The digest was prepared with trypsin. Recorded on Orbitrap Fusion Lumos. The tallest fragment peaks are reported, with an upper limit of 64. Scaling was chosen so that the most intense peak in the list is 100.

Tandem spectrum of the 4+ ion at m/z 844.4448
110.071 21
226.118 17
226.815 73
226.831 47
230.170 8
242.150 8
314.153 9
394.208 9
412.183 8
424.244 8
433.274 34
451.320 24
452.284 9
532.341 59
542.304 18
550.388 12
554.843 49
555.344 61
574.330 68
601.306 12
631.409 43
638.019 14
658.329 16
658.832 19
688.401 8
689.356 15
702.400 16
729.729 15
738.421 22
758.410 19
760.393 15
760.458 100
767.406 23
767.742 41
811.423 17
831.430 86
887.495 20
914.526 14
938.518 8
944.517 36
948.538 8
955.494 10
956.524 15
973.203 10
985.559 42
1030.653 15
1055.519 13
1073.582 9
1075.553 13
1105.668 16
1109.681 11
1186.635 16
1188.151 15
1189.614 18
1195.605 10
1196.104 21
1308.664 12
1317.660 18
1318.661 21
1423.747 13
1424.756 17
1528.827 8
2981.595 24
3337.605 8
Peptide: (+304.21)-QVVEPGAPALHAIADHFGANMIAADGTLQR
Match confidence: 99%
Intensity explained: 51%
Cleavages seen: 15 of 29
Neutral mass: 3373.750 Da
Order not shown by the fragments: P5-G6, P8-H11, A12-D15, H16-F17, G18-N20, G26-R30
Matched peaks: 110.071: imm(H), 226.118: int PGA, 242.150: int LQ, 394.208: int PGAPA, 433.274: b1, 532.341: b2, 574.330: y5, 631.409: b3, 689.356: y6, 702.400: b11++, 760.393: y7, 760.458: b4, 767.406: b20+++, 767.742: b20+++ isotope, 831.430: y8, 887.495: b15++, 914.526: b6, 944.517: y9, 985.559: b7, 1075.553: y10, 1195.605: y23++, 1196.104: y23++ isotope, 1317.660: y13, 1318.661: y13 isotope